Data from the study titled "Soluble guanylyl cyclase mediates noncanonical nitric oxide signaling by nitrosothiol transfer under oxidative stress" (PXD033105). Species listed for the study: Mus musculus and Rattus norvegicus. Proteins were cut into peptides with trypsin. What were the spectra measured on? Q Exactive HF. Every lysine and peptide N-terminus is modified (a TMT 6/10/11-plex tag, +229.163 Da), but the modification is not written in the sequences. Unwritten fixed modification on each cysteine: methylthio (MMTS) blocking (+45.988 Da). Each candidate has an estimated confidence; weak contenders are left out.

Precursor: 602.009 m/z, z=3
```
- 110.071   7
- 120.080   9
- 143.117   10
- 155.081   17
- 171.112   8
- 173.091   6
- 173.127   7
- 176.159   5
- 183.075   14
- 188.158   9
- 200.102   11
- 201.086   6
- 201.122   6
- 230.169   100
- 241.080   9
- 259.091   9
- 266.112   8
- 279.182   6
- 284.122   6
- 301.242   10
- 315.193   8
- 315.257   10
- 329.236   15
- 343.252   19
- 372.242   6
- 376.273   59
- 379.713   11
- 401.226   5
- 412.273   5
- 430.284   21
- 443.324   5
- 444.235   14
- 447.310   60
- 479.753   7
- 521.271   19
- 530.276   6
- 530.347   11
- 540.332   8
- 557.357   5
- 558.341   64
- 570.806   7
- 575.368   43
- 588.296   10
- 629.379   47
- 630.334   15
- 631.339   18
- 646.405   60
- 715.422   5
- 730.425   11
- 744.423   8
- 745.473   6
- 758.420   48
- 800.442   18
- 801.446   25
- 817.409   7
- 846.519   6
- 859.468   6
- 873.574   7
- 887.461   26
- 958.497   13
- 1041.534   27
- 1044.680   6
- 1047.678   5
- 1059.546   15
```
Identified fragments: y1 +K 376.27; y2 +A 447.31; y3 +Q 575.37; y4 +A 646.41; y5 +V 745.47; y6 +T 846.52; b1 +L 343.25; b2 +S 430.28; b3 +Q 558.34; b4 +A 629.38; b5 +E 758.42; b6 +E 887.46; b7 +A 958.50; b8 +T 1059.55; y3-H2O 557.36; y4-NH3++ 315.19; b2-H2O 412.27; b3-H2O 540.33; b8-H2O 1041.53; a1 315.26; a3 530.35; a5 730.43; a6 859.47; VA-CO internal 143.12; AT-H2O internal 155.08; VA internal 171.11; AT internal 173.09; TV-CO internal 173.13; AE-H2O internal 183.08; QA internal 200.10; AE internal 201.09; TV internal 201.12; EE-H2O internal 241.08; EE internal 259.09; whole tag 230.17
Putative IDs:
- LSQAEEATVAQAK 99%
Mods: only the fixed ones; Protein: A-kinase anchor protein 5 (Akap5, P24587); Taxon: Rattus norvegicus